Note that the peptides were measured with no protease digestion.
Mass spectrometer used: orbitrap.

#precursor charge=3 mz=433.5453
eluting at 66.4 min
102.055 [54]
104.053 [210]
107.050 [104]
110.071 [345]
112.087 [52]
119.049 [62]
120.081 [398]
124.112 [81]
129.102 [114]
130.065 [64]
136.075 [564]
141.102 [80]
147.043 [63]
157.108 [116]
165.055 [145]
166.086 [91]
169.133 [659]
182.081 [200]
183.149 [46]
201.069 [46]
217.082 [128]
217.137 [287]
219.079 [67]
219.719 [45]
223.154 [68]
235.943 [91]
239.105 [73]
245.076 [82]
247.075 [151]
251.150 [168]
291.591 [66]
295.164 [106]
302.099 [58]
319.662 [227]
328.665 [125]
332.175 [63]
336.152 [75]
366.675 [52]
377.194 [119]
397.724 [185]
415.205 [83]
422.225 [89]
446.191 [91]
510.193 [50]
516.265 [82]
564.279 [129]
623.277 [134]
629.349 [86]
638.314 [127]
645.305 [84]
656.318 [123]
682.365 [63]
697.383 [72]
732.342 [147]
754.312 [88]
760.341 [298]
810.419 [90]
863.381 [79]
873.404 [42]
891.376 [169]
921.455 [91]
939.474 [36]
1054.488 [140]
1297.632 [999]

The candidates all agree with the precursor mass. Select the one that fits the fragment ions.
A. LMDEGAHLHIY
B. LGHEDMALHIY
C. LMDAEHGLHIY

LMDEGAHLHIY, choice A.

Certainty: 99%
Ion assignments:
102.055,imm. E
104.053,imm. M
110.071,imm. H
136.075,imm. Y
182.081,y1
217.137,a2
295.164,y2
302.099,DEG internal
682.365,y5
754.312,b7
810.419,y7
921.455,y8-H2O
939.474,y8
1054.488,y9